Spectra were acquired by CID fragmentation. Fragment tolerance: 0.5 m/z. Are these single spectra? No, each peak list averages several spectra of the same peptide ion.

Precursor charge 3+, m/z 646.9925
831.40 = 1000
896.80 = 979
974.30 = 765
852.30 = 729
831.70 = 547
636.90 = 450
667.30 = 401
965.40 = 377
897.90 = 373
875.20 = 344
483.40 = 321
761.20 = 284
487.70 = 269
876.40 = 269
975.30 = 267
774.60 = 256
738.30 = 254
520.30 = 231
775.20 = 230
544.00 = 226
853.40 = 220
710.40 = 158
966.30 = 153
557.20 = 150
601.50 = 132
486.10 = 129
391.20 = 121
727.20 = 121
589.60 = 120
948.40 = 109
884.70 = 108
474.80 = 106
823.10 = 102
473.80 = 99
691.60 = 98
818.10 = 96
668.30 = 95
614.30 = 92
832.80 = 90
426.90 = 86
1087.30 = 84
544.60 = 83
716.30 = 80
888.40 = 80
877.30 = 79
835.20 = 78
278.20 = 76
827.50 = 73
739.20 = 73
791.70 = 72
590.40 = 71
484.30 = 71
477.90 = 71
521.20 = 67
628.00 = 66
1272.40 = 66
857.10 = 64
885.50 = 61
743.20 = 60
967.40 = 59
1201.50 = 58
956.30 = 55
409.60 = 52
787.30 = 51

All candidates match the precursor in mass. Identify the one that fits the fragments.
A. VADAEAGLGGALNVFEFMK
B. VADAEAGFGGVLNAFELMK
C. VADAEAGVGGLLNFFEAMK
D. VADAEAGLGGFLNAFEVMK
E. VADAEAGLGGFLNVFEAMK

Choose B, VADAEAGFGGVLNAFELMK.

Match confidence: firm
Ions assigned:
* 278.20 = y2
* 391.20 = y3
* 520.30 = y4
* 667.30 = y5
* 738.30 = y6
* 852.30 = y7
* 426.90 = y7^2
* 965.40 = y8
* 483.40 = y8^2
* 589.60 = y11^2
* 691.60 = y13^2
* 727.20 = y14^2
* 791.70 = y15^2
* 827.50 = y16^2
* 884.70 = y17^2
* 486.10 = b5
* 557.20 = b6
* 614.30 = b7
* 761.20 = b8
* 409.60 = b9^2
* 875.20 = b10
* 974.30 = b11
* 487.70 = b11^2
* 1087.30 = b12
* 544.60 = b12^2
* 1201.50 = b13
* 601.50 = b13^2
* 1272.40 = b14
* 636.90 = b14^2
* 710.40 = b15^2
* 775.20 = b16^2
* 831.40 = b17^2
* 896.80 = b18^2
* 948.40 = y8-NH3
* 743.20 = b8-H2O
* 956.30 = b11-H2O
* 521.20 = y4 M+1
* 668.30 = y5 M+1
* 739.20 = y6 M+1
* 853.40 = y7 M+1
* 966.30 = y8 M+1
* 975.30 = b11 M+1